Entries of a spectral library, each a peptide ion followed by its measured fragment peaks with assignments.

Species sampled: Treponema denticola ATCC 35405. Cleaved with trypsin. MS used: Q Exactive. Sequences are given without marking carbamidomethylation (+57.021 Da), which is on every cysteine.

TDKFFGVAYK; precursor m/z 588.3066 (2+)
> 120.081 78 (immonium F)
> 129.066 43
> 129.102 1000 (y1-H2O+)
> 130.086 171 (y1-NH3+)
> 136.076 277 (immonium Y)
> 145.097 11
> 147.113 201 (y1+)
> 157.097 13
> 169.134 23
> 171.076 70
> 173.129 194
> 175.119 37
> 183.150 25
> 189.087 57 (a2+)
> 197.129 11
> 201.123 51
> 205.097 14
> 207.113 39
> 209.092 15
> 217.081 46 (b2+)
> 223.108 25
> 226.119 166
> 228.134 78 (internal-GVA)
> 231.149 46
> 244.129 56
> 247.143 11
> 259.143 24
> 267.149 31
> 292.166 34 (y2-H2O+)
> 295.144 34
> 304.165 81 (internal-FGV)
> 309.156 11
> 310.176 186 (y2+)
> 327.165 46 (b3-H2O+)
> 330.183 12
> 345.178 24 (b3+)
> 347.207 14
> 352.166 95 (internal-FFG)
> 363.204 12 (y3-H2O+)
> 373.188 16
> 375.202 54 (internal-FGVA)
> 381.213 146 (y3+)
> 391.197 34 (internal-DKF)
> 422.208 11
> 423.246 46
> 430.212 12
> 451.235 26 (internal-FFGV)
> 474.234 34 (b4-H2O+)
> 480.279 30 (y4+)
> 485.272 39
> 492.245 68 (b4+)
> 493.242 14
> 494.275 27
> 510.273 29
> 518.268 63
> 522.271 12
> 537.303 106 (y5+)
> 538.287 11
> 579.328 11
> 650.362 11
> 681.336 22
> 684.372 127 (y6+)
> 696.334 14 (b6+)
> 715.445 26
> 768.366 65
> 816.490 30
> 831.439 130 (y7+)
> 881.452 29
> 959.536 30 (y8+)
> 1077.572 73
Match confidence: 99%

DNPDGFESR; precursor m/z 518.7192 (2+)
> 120.081 328 (immonium F)
> 129.066 57
> 129.102 1000
> 130.086 279
> 131.081 34
> 136.076 270
> 136.086 56
> 140.070 38
> 141.102 57
> 143.045 47
> 143.082 32
> 143.118 36
> 147.113 352
> 155.081 34
> 157.134 35
> 158.092 135 (y1-NH3+)
> 159.077 42
> 164.082 52
> 165.102 36
> 167.082 44
> 169.097 36
> 169.133 61
> 171.077 55
> 171.113 35
> 173.092 44
> 173.129 86
> 175.119 421 (y1+)
> 181.060 34
> 183.113 65
> 185.056 163
> 185.092 103
> 185.128 32
> 187.144 158
> 195.040 70
> 195.077 41
> 195.113 29
> 197.128 113
> 198.087 33
> 199.071 32
> 200.140 40
> 201.123 47
> 202.082 48 (a2+)
> 204.133 30
> 212.067 35 (b2-H2O+)
> 212.102 59
> 213.051 52 (b2-NH3+)
> 213.087 102
> 215.139 149
> 216.097 35
> 224.103 121
> 226.119 62
> 230.077 62 (b2+)
> 232.140 32
> 234.145 98
> 235.119 113
> 240.134 148
> 242.113 187
> 243.134 104
> 244.165 72
> 245.125 42 (y2-NH3+)
> 258.145 281
> 262.152 209 (y2+)
> 268.166 42
> 270.109 46 (internal-PDG)
> 276.155 153
> 317.219 33
> 332.158 69
> 349.183 52
> 387.189 88
> 389.180 36
> 391.196 60 (y3+)
> 399.152 48
> 404.187 46 (y7++)
> 454.268 63
> 464.261 34
> 466.239 38
> 472.251 83
> 482.271 44
> 500.282 62
> 501.276 51
> 505.273 111
> 538.263 43 (y4+)
> 587.316 35
> 592.305 336
> 595.284 332 (y5+)
> 615.309 94
> 632.286 67
> 645.331 46
> 650.376 49
> 663.341 407
> 692.302 31 (y6-H2O+)
> 706.334 30
> 710.310 253 (y6+)
> 723.383 31
> 734.383 69
> 762.378 49
> 776.428 137
> 801.349 35
> 807.363 143 (y7+)
> 808.355 29
Match confidence: 99%

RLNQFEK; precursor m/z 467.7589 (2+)
> 120.081 832 (immonium F)
> 126.055 22
> 129.102 1000 (y1-H2O+)
> 130.086 515 (y1-NH3+)
> 136.076 233
> 140.082 36
> 143.081 17
> 143.118 16
> 147.113 436 (y1+)
> 155.082 22
> 156.859 13
> 157.109 56
> 157.135 14
> 158.093 21
> 161.074 75
> 167.081 14
> 169.134 70
> 175.119 207
> 181.134 16
> 183.150 30
> 193.606 14
> 195.113 20
> 197.129 62
> 199.107 15
> 201.104 20
> 209.090 19
> 212.141 51
> 213.123 20
> 216.133 19
> 217.137 64
> 225.172 32
> 226.082 24
> 226.119 22
> 227.103 36
> 230.150 22
> 231.113 16
> 234.139 23
> 240.134 90
> 242.652 18
> 243.109 19 (internal-NQ)
> 245.103 152
> 249.099 26
> 249.124 21
> 251.151 33
> 253.166 30 (b2-NH3+)
> 255.145 435
> 256.651 23 (b4++)
> 258.145 200 (y2-H2O+)
> 259.091 19
> 262.130 33
> 263.113 54
> 269.210 18
> 270.193 36 (b2+)
> 272.172 204
> 273.099 76
> 274.159 37
> 275.208 31
> 276.156 29 (y2+)
> 287.219 15
> 290.126 35
> 291.108 19
> 294.181 19
> 299.162 83
> 307.675 22
> 308.136 27
> 339.212 14
> 367.210 25 (b3-NH3+)
> 371.243 18
> 373.212 64
> 384.235 274 (b3+)
> 387.222 23
> 397.486 15
> 401.262 295
> 423.224 22 (y3+)
> 444.255 30
> 450.245 58
> 451.265 20
> 455.187 31
> 484.298 272 (a4+)
> 495.267 107 (b4-NH3+)
> 512.294 681 (b4+)
> 515.294 195
> 554.257 31
> 564.297 37
> 612.320 22
> 614.341 125
> 628.378 211
> 631.369 404 (a5+)
> 642.337 81 (b5-NH3+)
> 644.375 121
> 659.362 279 (b5+)
> 691.401 25
> 694.338 34
> 743.387 64
> 760.410 346 (a6+)
> 771.379 25 (b6-NH3+)
> 788.404 165 (b6+)
> 805.444 30
> 806.418 67
> 807.435 92
Match confidence: 99%

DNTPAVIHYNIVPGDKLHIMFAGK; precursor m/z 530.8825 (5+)
> 120.081 577 (immonium F)
> 127.086 69 (internal-PG-CO)
> 128.107 76
> 129.102 1000 (y1-H2O+)
> 130.086 303 (y1-NH3+)
> 136.076 610 (immonium Y)
> 141.102 180 (internal-PA-CO)
> 143.045 130
> 143.118 63 (internal-AV-CO)
> 147.113 359 (y1+)
> 155.081 72 (internal-PG)
> 159.091 61
> 169.097 251 (internal-PA)
> 171.112 90 (internal-AV)
> 173.129 90
> 175.119 126
> 181.097 66
> 183.113 67
> 183.149 69
> 185.056 362
> 185.165 74
> 186.124 192 (y2-H2O+)
> 187.107 91 (y2-NH3+)
> 195.040 134
> 197.092 63
> 200.139 118 (internal-NI-CO)
> 201.123 87
> 202.082 165 (a2+)
> 204.134 475 (y2+)
> 207.113 71
> 212.066 185 (b2-H2O+)
> 213.051 226 (b2-NH3+)
> 217.136 61
> 219.113 61 (internal-FA)
> 223.155 99 (internal-IH-CO)
> 226.119 80
> 228.134 99 (internal-NI)
> 230.077 675 (b2+)
> 244.129 86 (internal-DK)
> 244.166 62
> 251.150 276 (internal-IH)
> 252.133 58
> 267.109 64
> 268.092 98
> 268.166 131 (internal-PAV)
> 270.108 248 (internal-PGD)
> 275.171 343 (y3+)
> 278.113 183 (internal-YN)
> 283.140 72
> 285.118 129
> 301.127 104 (internal-HY)
> 331.125 105 (b3+)
> 341.190 70
> 364.234 71 (internal-LHI)
> 367.221 66
> 384.213 81
> 391.196 64 (internal-YNI)
> 398.208 689
> 415.171 134 (internal-HYN)
> 421.253 68 (internal-AVIH)
> 422.239 265 (y4+)
> 425.731 70
> 432.242 59
> 438.572 114 (y12+++)
> 439.729 254
> 440.756 191
> 454.753 99
> 493.279 225
> 497.247 98 (b9-H2O++)
> 511.291 102
> 518.308 141 (internal-PAVIH)
> 528.256 192 (internal-IHYN)
> 545.750 105
> 553.281 346 (y5+)
> 554.270 234
> 554.763 145
> 584.317 72
> 600.295 87
> 608.829 134 (y11++)
> 620.353 114
> 627.323 93
> 641.343 64
> 642.341 65
> 648.346 265 (y12-H2O++)
> 657.356 598 (y12++)
> 666.366 218 (y6+)
> 681.370 67 (internal-PAVIHY)
> 698.362 158
> 761.431 196
> 779.408 114
> 795.413 329
> 803.423 299 (y7+)
> 811.440 91 (y15-H2O++)
> 880.509 57
> 892.476 140
> 908.494 139
> 916.504 133 (y8+)
> 1039.540 81
> 1110.564 86
> 1313.695 115 (y12+)
Match confidence: 99%

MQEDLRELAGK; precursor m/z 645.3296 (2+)
> 120.081 206
> 129.066 33
> 129.102 1000 (y1-H2O+)
> 130.086 338 (y1-NH3+)
> 133.043 32
> 136.076 283
> 141.102 33
> 143.118 202
> 145.086 30
> 145.097 563
> 147.113 485 (y1+)
> 149.074 362
> 158.093 26
> 159.091 27
> 171.113 131
> 172.072 28
> 173.092 346
> 173.129 60
> 175.119 154
> 183.113 39
> 185.092 33
> 185.128 34
> 186.123 169 (y2-H2O+)
> 187.108 77 (y2-NH3+)
> 199.071 78
> 199.108 38
> 201.123 38
> 204.134 439 (y2+)
> 204.152 34
> 212.103 38
> 213.087 30
> 215.139 66
> 217.081 64
> 226.053 29
> 226.118 115
> 226.154 30
> 227.102 70
> 227.139 29
> 235.119 68
> 240.097 65
> 240.135 36
> 241.082 39
> 243.080 144 (b2-NH3+)
> 243.134 92
> 244.129 38
> 244.165 79
> 245.076 70
> 258.108 70
> 258.145 85 (y3-NH3+)
> 260.107 265 (b2+)
> 261.156 145
> 270.108 39
> 274.120 28
> 275.172 156 (y3+)
> 288.203 75
> 355.163 32
> 360.224 67
> 393.746 74 (y7++)
> 398.112 71
> 403.161 38
> 438.205 40
> 474.264 30
> 476.213 40
> 489.263 70
> 555.360 36
> 562.300 26
> 570.803 82 (y10-H2O++)
> 571.301 143 (y10-NH3++)
> 579.811 68 (y10++)
> 602.336 115
> 627.298 80
> 627.818 27
> 636.827 30
> 658.254 31
> 658.390 135
> 673.401 38 (y6+)
> 786.486 388 (y7+)
> 827.406 28
> 874.405 84 (a7+)
> 884.451 78
> 901.513 147 (y8+)
> 902.399 169 (b7+)
> 903.416 33
> 987.500 93 (a8+)
> 995.483 31
> 1012.535 108 (y9-H2O+)
> 1013.506 70
> 1015.492 100 (b8+)
> 1017.475 30
> 1018.470 79
> 1030.550 372 (y9+)
> 1058.534 136 (a9+)
> 1086.521 112 (b9+)
> 1115.551 30 (a10+)
> 1116.542 33
> 1140.605 31 (y10-H2O+)
> 1141.589 105 (y10-NH3+)
> 1143.547 75 (b10+)
> 1158.611 81 (y10+)
> 1161.561 64
Match confidence: 99%

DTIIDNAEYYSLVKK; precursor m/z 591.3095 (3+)
> 120.081 584
> 126.055 190
> 129.066 108
> 129.102 1000 (y1-H2O+)
> 130.086 214 (y1-NH3+)
> 136.076 828 (immonium Y)
> 141.102 55
> 143.118 94
> 144.066 623
> 147.113 356 (y1+)
> 153.066 54
> 155.081 50
> 157.134 178
> 158.093 109
> 159.092 84
> 166.062 48
> 169.097 65
> 169.134 49
> 170.092 83
> 171.076 116
> 171.113 65
> 173.092 45
> 173.129 99
> 175.119 172
> 181.097 73
> 183.113 110
> 183.149 94
> 185.057 58
> 185.129 173
> 185.165 63
> 186.087 93
> 186.124 43
> 187.108 80
> 187.144 123
> 189.087 581 (a2+)
> 197.128 94
> 199.072 209 (b2-H2O+)
> 199.181 373
> 200.139 45
> 201.087 71
> 201.123 214
> 202.082 66
> 211.145 87
> 215.140 85
> 217.082 351 (b2+)
> 225.123 43
> 226.119 174
> 227.176 77
> 228.135 81
> 228.170 116
> 229.118 147
> 230.077 280
> 237.136 122
> 240.134 96
> 244.165 94
> 245.077 57
> 251.103 46
> 256.093 50
> 257.196 68 (y2-H2O+)
> 265.118 43
> 275.208 293 (y2+)
> 276.167 53
> 284.161 99
> 297.192 64
> 299.139 69
> 301.114 168 (internal-DNA)
> 312.155 248 (b3-H2O+)
> 315.130 46 (internal-NAE)
> 325.187 58
> 327.133 54
> 330.168 49 (b3+)
> 343.161 121 (internal-IDN)
> 346.176 99 (internal-YSL-H2O)
> 357.249 45 (y3-NH3+)
> 364.187 60 (internal-YSL)
> 365.191 102
> 371.229 46
> 374.276 113 (y3+)
> 385.208 46
> 389.252 55
> 396.151 66
> 413.130 65
> 414.157 47
> 430.153 79
> 463.252 42 (internal-YSLV)
> 471.293 195
> 487.361 77 (y4+)
> 509.242 47
> 574.395 149 (y5+)
> 582.334 53
> 737.457 171 (y6+)
> 738.469 52
> 741.458 47
> 842.461 43
> 899.522 49
> 900.518 215 (y7+)
> 1011.550 46 (y8-H2O+)
> 1029.563 139 (y8+)
> 1100.590 61 (y9+)
> 1329.666 74 (y11+)
Match confidence: 99%